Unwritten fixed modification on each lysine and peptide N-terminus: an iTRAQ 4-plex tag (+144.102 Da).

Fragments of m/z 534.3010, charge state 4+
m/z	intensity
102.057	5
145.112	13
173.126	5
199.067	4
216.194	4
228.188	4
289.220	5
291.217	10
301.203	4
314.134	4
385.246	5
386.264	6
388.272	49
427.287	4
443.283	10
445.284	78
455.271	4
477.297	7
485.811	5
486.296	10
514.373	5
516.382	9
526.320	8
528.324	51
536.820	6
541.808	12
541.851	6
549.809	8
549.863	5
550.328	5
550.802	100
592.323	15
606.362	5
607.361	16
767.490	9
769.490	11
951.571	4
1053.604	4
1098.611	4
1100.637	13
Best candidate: VKPSSPSELESLM(ox)GPK
Estimated confidence: 0.99
Mods: oxidation on M13 | Formula: C85[13C]9H160N21[15N]3O29S | Calculated monoisotopic mass: 2133.1717 Da | Explained intensity: 77% | Cleavages seen: 8 of 15 | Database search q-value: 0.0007 | From protein: Glycine cleavage system H protein (COLO4_17077, A0A1R3JEA1) | Precursor neutral mass: 2133.175 Da
Peaks accounted for:
291.217: y1 +K
388.272: y2 +P
445.284: y3 +G
592.323: y4 +M(ox)
516.382: b2 +VK
486.296: b7++
1100.637: b8 +E
550.802: b8++
607.361: b9++ +L
427.287: y3-H2O
528.324: y4-CH4SO
769.490: b5-H2O
385.246: b5-H2O++
477.297: b7-H2O++
541.808: b8-H2O++
314.134: internal-PSE
102.057: imm(E)
145.112: cleaved tag

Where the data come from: Organism of origin: Corchorus olitorius. Sample conditions: run type: fraction series; material: seedling extracellular matrix; extract: CaCl2-extracted cell wall proteins; itraq mix: uninfected control (114), Macrophomina phaseolina infected 24 h (115), 48 h (116), 96 h (117); fraction: SCX fraction 6. enzyme=trypsin. Spectra were acquired on TripleTOF 6600.